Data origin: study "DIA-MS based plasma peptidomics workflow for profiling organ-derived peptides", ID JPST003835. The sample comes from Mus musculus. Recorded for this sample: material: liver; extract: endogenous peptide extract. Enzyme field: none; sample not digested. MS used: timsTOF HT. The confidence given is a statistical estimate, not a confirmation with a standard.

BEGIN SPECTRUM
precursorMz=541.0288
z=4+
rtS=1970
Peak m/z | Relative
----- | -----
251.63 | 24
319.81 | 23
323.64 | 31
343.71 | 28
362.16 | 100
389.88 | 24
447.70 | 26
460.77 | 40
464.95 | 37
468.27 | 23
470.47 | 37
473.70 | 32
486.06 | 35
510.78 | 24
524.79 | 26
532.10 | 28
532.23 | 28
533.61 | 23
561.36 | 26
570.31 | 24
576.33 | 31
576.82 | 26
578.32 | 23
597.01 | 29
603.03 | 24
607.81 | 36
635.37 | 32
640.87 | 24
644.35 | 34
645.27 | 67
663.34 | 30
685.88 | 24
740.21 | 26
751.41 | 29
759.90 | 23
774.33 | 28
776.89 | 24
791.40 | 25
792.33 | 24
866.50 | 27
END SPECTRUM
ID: SHHPADFTPAVHASLDKFLA (prob. 0.30) / SHHPADFTPAVHASLDKFIA (prob. 0.30)
Measured neutral mass: 2160.086 Da
Labelled peaks under the best match: b3 362.16 | b6 645.27 | b7-H2O 774.33 | b7 792.33